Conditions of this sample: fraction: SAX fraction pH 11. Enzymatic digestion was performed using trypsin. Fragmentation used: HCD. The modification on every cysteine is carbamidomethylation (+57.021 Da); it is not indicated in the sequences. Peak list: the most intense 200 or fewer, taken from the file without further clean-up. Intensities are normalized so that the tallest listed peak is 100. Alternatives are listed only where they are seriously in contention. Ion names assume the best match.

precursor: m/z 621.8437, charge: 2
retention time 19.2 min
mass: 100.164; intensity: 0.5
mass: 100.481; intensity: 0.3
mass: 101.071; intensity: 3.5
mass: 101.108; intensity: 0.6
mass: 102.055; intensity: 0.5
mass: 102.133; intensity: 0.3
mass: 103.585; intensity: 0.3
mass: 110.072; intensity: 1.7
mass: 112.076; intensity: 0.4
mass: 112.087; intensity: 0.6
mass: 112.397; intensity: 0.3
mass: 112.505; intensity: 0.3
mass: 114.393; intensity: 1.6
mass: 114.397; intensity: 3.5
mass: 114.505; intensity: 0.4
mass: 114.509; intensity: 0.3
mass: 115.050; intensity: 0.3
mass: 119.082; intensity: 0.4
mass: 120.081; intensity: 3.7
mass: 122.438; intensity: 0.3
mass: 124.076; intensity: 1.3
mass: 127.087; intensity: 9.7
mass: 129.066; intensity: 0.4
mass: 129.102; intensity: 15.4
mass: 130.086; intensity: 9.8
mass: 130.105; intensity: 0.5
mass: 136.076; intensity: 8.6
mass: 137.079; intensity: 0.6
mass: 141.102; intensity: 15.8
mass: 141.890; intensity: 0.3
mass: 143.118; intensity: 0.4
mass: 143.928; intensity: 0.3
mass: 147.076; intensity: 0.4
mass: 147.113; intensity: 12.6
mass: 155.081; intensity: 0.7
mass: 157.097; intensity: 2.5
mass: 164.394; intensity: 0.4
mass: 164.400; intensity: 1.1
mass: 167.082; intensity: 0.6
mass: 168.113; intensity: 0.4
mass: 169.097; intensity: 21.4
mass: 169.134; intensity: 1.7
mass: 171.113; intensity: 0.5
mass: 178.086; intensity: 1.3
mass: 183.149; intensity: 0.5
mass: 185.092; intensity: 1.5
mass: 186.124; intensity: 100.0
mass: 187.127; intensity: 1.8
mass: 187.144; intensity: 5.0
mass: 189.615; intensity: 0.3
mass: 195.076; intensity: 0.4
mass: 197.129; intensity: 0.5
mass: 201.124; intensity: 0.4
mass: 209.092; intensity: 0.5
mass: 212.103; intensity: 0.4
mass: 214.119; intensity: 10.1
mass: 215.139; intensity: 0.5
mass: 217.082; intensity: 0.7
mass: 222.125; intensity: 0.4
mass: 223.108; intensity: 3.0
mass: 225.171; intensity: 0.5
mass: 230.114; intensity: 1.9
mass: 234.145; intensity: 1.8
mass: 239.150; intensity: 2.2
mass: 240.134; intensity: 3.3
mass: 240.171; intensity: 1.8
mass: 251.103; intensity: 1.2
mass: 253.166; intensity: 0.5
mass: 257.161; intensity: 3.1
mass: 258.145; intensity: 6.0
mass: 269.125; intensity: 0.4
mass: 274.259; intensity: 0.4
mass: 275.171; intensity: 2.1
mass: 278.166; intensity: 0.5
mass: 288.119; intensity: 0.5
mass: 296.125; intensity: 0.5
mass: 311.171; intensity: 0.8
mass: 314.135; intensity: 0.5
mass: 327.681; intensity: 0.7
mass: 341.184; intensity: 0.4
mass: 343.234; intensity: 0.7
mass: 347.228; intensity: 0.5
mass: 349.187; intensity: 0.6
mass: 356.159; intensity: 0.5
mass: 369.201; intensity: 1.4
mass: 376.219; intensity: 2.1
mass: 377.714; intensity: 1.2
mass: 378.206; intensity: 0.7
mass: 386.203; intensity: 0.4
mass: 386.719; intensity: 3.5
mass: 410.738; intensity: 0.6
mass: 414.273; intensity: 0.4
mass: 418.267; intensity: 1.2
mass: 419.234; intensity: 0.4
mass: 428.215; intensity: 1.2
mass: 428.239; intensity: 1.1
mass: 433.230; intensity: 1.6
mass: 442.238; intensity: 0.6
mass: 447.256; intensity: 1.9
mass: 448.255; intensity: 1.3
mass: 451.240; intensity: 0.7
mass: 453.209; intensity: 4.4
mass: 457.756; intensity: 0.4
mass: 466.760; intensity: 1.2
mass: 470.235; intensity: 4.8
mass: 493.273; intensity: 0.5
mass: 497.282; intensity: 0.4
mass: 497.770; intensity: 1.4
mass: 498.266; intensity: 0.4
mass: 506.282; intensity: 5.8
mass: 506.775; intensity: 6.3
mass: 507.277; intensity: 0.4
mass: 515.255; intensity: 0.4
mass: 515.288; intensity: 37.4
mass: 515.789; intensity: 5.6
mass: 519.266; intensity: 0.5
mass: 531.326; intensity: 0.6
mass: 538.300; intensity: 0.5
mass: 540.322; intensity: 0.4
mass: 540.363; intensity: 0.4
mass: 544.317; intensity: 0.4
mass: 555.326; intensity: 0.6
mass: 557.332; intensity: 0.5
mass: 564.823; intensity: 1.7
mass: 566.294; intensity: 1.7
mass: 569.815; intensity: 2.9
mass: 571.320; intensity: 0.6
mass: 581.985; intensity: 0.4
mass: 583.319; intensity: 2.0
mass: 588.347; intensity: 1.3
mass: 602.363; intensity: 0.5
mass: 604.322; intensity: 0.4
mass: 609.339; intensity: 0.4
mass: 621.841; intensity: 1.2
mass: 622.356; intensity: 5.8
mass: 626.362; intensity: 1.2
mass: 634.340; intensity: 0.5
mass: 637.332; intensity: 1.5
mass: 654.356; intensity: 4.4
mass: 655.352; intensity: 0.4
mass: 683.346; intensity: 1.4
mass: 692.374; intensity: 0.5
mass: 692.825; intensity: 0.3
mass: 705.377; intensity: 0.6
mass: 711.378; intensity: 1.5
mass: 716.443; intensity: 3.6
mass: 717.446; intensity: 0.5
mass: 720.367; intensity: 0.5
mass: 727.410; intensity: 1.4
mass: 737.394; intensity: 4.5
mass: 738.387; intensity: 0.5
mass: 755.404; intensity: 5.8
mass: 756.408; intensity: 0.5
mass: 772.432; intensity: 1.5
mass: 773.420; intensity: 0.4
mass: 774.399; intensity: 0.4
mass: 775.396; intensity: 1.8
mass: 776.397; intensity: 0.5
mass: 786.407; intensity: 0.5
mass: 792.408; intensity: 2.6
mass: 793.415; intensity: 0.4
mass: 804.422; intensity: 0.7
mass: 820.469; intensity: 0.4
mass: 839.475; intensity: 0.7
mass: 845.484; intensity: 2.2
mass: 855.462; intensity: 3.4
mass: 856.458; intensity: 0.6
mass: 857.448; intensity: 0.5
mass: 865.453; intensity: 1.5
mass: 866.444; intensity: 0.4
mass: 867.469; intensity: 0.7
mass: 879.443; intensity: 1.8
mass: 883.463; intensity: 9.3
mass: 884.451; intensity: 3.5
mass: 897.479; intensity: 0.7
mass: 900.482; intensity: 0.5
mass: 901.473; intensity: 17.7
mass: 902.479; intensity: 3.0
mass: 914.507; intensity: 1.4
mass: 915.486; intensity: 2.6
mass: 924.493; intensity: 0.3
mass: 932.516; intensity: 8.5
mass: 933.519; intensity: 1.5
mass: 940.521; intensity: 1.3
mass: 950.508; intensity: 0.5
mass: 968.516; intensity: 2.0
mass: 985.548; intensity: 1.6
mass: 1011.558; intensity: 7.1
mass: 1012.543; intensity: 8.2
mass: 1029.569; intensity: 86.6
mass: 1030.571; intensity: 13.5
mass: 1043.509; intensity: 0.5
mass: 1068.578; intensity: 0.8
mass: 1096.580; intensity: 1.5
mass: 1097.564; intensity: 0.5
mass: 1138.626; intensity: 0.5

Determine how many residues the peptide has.
Length: 11 residues.

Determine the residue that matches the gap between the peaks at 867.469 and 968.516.
The gap equals 101.047 and corresponds to threonine (T), which has a residue mass of 101.048.

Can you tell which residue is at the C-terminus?
Lysine [K].

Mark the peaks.
y1 +K = 147.113 | y2 +Q = 275.171 | y3 +T = 376.219 | y4 +A = 447.256 | y6 +RI = 716.443 | y7 +E = 845.484 | y8 +S = 932.516 | y8²⁺ = 466.760 | y9 +P = 1029.569 | y9²⁺ = 515.288 | y10²⁺ +V = 564.823 | b2 +NV = 214.119 | b3 +P = 311.171 | b6 +SER = 683.346 | b8 +IA = 867.469 | b9 +T = 968.516 | b10 +Q = 1096.580 | y1-H2O = 129.102 | y1-NH3 = 130.086 | y2-H2O = 257.161 | y2-NH3 = 258.145 | y8-H2O = 914.507 | y8-NH3 = 915.486 | y8-H2O²⁺ = 457.756 | y9-H2O = 1011.558 | y9-NH3 = 1012.543 | y9-H2O²⁺ = 506.282 | y9-NH3²⁺ = 506.775 | b9-H2O = 950.508 | a2 = 186.124 | a6 = 655.352 | a8 = 839.475 | a9 = 940.521 | a10 = 1068.578 | precursor²⁺ = 621.841 | internal-PS-CO = 157.097 | internal-PS-H2O = 167.082 | internal-VP-CO = 169.134 | internal-PS = 185.092 | internal-VP = 197.129 | internal-TQ-H2O = 212.103 | internal-SE = 217.082 | internal-TQ = 230.114 | internal-PSE-H2O = 296.125 | internal-PSE = 314.135 | internal-PSER = 470.235 | internal-PSERI = 583.319 | internal-PSERIA = 654.356 | imm(Q) = 101.071 | imm(K) = 101.108 | imm(E) = 102.055 | imm(R-NH3) = 112.087 | y1-H2O M+1 = 130.105 | a2 M+1 = 187.127 | y9-NH3²⁺ M+1 = 507.277 | y9²⁺ M+1 = 515.789 | y6 M+1 = 717.446 | y8 M+1 = 933.519 | y9 M+1 = 1030.571

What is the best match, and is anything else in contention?
#1 NVPSERIATQK [0.99]

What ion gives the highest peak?
That's a2 at m/z 186.124, in other words the first 2 residues (NV), charge 1+, minus CO.

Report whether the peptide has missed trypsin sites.
1 found, after R6.

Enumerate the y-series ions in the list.
y1, y2, y3, y4, y6, y7, y8, y9 and y10.

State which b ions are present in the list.
b2, b3, b6, b8, b9 and b10.